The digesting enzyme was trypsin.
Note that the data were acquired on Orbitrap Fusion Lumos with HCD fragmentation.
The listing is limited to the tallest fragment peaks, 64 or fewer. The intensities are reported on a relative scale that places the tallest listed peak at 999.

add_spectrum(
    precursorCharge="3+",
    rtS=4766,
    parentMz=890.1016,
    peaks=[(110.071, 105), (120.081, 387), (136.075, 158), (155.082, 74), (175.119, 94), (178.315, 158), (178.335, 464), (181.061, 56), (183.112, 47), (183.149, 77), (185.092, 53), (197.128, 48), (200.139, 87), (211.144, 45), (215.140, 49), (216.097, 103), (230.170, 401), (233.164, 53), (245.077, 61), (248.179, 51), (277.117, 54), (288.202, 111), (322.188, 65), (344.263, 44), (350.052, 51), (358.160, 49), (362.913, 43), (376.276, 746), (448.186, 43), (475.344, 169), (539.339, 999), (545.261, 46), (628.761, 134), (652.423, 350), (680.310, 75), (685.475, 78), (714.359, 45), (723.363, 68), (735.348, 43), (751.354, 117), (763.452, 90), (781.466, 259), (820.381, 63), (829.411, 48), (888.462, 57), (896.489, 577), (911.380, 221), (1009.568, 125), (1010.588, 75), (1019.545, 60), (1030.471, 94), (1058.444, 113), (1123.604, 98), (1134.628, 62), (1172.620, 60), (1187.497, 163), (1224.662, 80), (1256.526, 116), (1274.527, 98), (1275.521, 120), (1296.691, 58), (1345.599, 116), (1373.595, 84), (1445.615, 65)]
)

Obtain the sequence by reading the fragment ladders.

The neutral mass calculated from the precursor m/z 890.1016 and charge 3+ is 2667.283 Da.

y ions read from the C-terminal end; the starting point is water plus a proton (19.018):
y1 376.276: +357.258 = K(+229.16)
y2 539.339: +163.063 = Y
y3 652.423: +113.084 = L/I
y4 781.466: +129.043 = E
y5 896.489: +115.023 = D
y6 1009.568: +113.079 = L/I
y7 1123.604: +114.036 = N
y8 1224.662: +101.058 = T
Final y -> MH+: 1443.63 = a gap, left open

From the N-terminus, the b series, with one proton (1.007) as its origin:
b ion 680.310: +679.303 = a gap, left open
b ion 751.354: +71.044 = A
b ion 911.380: +160.026 = C(+57.02)
b ion 1058.444: +147.064 = F
b ion 1187.497: +129.053 = E
b ion 1274.527: +87.030 = S
b ion 1373.595: +99.068 = V

Joining the ladders at b 1373.595 and y 1224.662: 71.04 = A

The steps fix {679.303}AC[Carbamidomethyl]FESVATNLDELYK[TMT6plex], where a mass stands for residues that they leave open. Read L as L or I.

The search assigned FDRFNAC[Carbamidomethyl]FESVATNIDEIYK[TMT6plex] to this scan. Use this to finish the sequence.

- FDRFN: calculated 679.308, observed 679.303
Total: 2667.284 Da calculated, 2667.283 Da from the precursor.

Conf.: high, 99%
Peak annotations: {"120.081": "immonium F", "136.075": "immonium Y", "216.097": "TN internal", "230.170": "intact tag", "245.077": "DE internal", "277.117": "FE internal", "358.160": "IDE internal", "376.276": "y1", "539.339": "y2", "628.761": "b10-H2O++", "652.423": "y3", "680.310": "b5", "751.354": "b6", "763.452": "y4-H2O", "781.466": "y4", "896.489": "y5", "911.380": "b7", "1009.568": "y6", "1058.444": "b8", "1123.604": "y7", "1187.497": "b9", "1224.662": "y8", "1256.526": "b10-H2O", "1274.527": "b10", "1275.521": "b10 iso1", "1345.599": "a11", "1373.595": "b11"}